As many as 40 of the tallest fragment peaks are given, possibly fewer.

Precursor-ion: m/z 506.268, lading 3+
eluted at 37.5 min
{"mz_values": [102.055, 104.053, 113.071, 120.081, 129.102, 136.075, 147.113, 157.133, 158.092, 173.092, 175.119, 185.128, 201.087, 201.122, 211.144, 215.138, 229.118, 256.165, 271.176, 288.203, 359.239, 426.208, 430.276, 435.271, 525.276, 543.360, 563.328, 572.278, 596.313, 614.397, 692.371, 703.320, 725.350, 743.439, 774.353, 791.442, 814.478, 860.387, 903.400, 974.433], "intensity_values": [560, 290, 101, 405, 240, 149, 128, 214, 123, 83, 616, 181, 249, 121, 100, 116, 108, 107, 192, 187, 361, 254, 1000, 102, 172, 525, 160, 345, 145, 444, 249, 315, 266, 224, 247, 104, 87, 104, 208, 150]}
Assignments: 430.276 [y4]; 175.119 [y1]; 102.055 [imm E]; 543.360 [y5]; 614.397 [y6]; 359.239 [y3]; 572.278 [b4]; 703.320 [b5]; 104.053 [imm M]; 426.208 [b3-NH3]; 201.087 [int. AE]; 774.353 [b6]; 743.439 [y7]; 157.133 [int. AL-CO]; 903.400 [b7]; 271.176 [y2-NH3]; 288.203 [y2]; 185.128 [int. AL]; 974.433 [b8]; 158.092 [y1-NH3]; 256.165 [int. ALA]; 814.478 [y8]; 173.092 [int. AE-CO]
Top candidate: K[Carbamyl]RDEMAEALAALR
Posterior probability: 0.80
Lower-ranked matches: [Carbamyl]-KRDEMAEALAALR, probability 0.10; something unlisted, probability 0.10
The peaks do not settle the modification site.
Observed mass: 1515.782 Da

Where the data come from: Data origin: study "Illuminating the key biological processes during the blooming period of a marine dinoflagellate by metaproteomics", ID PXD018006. The biological source of the sample is Prorocentrum donghaiense. Conditions of this sample: material: cells (field phytoplankton); setting: coastal sea, dinoflagellate bloom area; extract: tryptic peptides, high-pH reversed-phase fraction. Enzymatic digestion was performed using trypsin. Precursors were fragmented using HCD; instrument: Q Exactive HF.